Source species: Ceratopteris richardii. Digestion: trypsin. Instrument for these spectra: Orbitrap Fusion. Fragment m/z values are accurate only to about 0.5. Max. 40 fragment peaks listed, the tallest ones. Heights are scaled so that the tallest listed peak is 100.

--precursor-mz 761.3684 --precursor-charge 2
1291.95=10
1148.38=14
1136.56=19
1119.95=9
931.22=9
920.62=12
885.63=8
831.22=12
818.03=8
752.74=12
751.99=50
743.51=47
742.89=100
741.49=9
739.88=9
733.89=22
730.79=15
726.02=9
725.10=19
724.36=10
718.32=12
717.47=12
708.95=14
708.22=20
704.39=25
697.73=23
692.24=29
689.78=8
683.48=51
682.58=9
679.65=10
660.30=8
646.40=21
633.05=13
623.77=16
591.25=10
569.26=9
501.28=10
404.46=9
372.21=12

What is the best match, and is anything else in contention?
GVTQDTDLTTDDLK, probability 0.99

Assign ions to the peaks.
- b5, 501.28
- y5, 591.25
- y11++, 633.05
- y12++, 683.48
- y6, 692.24
- b7, 717.47
- prec-H2O++, 751.99
- y8, 920.62
- y10, 1136.56

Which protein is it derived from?
Pyruvate, phosphate dikinase (KP509_21G000900, A0A8T2S8S2), residues 249 to 262.